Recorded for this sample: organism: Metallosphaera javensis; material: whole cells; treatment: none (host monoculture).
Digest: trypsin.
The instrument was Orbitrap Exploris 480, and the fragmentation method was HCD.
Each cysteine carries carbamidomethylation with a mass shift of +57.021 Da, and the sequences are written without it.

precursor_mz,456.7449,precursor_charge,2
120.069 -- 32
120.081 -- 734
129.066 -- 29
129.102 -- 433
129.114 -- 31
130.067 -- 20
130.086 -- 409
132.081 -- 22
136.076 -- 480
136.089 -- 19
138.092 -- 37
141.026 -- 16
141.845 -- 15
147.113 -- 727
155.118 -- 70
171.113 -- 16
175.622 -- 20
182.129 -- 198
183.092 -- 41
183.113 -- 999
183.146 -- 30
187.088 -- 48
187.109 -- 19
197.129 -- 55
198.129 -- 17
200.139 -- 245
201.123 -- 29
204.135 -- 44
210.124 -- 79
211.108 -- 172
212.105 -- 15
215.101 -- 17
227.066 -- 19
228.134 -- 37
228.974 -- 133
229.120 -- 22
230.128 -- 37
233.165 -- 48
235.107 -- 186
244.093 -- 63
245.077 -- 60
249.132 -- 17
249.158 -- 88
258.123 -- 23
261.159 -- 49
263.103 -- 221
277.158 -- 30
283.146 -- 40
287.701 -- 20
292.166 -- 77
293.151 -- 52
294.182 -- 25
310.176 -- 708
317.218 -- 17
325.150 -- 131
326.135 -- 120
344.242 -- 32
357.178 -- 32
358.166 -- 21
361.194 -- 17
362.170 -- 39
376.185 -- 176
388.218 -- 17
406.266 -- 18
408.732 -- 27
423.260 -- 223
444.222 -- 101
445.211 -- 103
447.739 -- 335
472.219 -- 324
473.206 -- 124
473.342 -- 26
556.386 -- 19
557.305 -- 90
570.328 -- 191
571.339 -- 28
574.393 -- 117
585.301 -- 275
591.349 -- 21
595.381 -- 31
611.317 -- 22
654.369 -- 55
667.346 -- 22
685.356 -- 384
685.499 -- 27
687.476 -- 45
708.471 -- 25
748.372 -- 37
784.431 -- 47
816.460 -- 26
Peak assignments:
mz,ion
147.113,y1
310.176,y2
423.260,y3
570.328,y4
685.356,y5
784.431,y6
228.134,b2
129.102,y1-18
130.086,y1-17
292.166,y2-18
293.151,y2-17
277.158,y4-17^2+
667.346,y5-18
210.124,b2-18
211.108,b2-17
325.150,b3-18
326.135,b3-17
472.219,b4-18
473.206,b4-17
585.301,b5-18
748.372,b6-18
200.139,a2
447.739,precursor-18^2+
187.109,int VD-28
215.101,int VD
233.165,int FL-28
235.107,int DF-28
261.159,int FL
263.103,int DF
362.170,int VDF
376.185,int DFL
120.081,immonium F
136.076,immonium Y
Proposed sequence: QVDFLYK (0.99)
Modified residues: none; Calculated mass: 911.4753 Da; Backbone bonds with an ion: 6 of 6; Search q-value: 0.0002; Precursor neutral mass: 911.475 Da